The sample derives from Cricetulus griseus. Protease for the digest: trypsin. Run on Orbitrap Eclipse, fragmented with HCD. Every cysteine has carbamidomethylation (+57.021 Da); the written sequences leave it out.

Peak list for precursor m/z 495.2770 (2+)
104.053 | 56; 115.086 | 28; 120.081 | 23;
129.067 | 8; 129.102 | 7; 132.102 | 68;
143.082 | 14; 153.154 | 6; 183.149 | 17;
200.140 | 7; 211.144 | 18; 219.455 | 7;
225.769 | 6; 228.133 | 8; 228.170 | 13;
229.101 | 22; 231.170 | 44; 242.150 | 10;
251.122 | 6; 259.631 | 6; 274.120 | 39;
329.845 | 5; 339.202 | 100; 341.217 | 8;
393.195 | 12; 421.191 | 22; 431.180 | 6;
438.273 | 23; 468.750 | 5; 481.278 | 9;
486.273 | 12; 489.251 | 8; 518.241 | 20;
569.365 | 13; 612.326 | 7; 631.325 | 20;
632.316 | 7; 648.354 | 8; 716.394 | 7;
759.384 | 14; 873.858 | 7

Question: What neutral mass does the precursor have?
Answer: (m/z − 1.00728) × 2 = 988.539 Da.

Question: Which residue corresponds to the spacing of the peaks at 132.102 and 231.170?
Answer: The match is valine (V): gap 99.068, residue mass 99.068.

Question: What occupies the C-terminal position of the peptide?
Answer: Leucine or isoleucine, i.e. L/I.

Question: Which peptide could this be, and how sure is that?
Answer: AAMFPLQVL
Match confidence: 0.99
Lower-ranked matches: none close

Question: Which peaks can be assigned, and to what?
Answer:
339.202,int. PLQ
132.102,y1
104.053,immonium M
231.170,y2
274.120,b3
115.086,a2
120.081,immonium F
438.273,int. PLQV
421.191,b4
518.241,b5
631.325,b6
211.144,int. PL
183.149,int. PL-CO
143.082,b2
759.384,b7
569.365,y5
486.273,parent-H2O++
393.195,a4
242.150,int. LQ
228.133,int. QV
489.251,int. MFPL
341.217,y3-H2O
200.140,int. QV-CO

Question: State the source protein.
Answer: Pyridoxal kinase (Pdxk, A0A3L7IG66), residues 23 to 31 (other genes whose proteins hold it: 1).

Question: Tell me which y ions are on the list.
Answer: y1, y2 and y5.

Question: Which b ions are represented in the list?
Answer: b2, b3, b4, b5, b6 and b7.

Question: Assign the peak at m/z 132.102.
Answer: The ion observed at m/z 132.102 is y1. It represents the last residue (L), charge 1+.